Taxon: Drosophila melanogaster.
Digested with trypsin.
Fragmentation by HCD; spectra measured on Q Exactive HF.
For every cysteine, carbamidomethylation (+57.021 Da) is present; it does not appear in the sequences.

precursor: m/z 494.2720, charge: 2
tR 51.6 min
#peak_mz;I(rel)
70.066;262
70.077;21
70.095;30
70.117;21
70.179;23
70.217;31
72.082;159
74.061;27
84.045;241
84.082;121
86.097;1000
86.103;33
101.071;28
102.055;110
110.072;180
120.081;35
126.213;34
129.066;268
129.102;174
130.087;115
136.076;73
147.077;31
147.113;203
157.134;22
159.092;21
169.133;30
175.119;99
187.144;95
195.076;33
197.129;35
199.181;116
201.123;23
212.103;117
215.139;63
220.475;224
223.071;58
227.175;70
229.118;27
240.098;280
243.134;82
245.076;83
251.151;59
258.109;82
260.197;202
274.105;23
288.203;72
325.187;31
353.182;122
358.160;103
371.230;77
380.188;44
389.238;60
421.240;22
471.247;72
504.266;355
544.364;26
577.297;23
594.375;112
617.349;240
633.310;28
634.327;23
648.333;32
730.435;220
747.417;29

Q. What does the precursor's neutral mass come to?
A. That works out to 986.529 Da: (m/z − 1.00728) × 2.

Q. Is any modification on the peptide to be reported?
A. Nope.

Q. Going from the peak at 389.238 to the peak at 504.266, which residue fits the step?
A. gap=115.028; residue=aspartate (D); residue mass=115.027

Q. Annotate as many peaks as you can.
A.
| m/z | ion |
|---|---|
| 147.113 | y1 |
| 260.197 | y2 |
| 389.238 | y3 |
| 504.266 | y4 |
| 617.349 | y5 |
| 730.435 | y6 |
| 258.109 | b2 |
| 129.102 | y1-18 |
| 130.087 | y1-17 |
| 371.230 | y3-18 |
| 421.240 | y7-17(2+) |
| 240.098 | b2-18 |
| 353.182 | b3-18 |
| 102.055 | a1 |
| 199.181 | internal LI-28 |
| 201.123 | internal ID-28 |
| 215.139 | internal EL-28 |
| 227.175 | internal LI |
| 229.118 | internal ID |
| 243.134 | internal EL |
| 245.076 | internal DE |
| 358.160 | internal IDE |
| 471.247 | internal LIDE |
| 84.045 | immonium E-18 |
| 84.082 | immonium K-17 |
| 86.097 | immonium L/I |
| 101.071 | immonium Q |

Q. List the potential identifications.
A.
- EQLIDELK, probability 99%

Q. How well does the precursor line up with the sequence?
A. The expected m/z is 494.2715, making the error +1.0 ppm.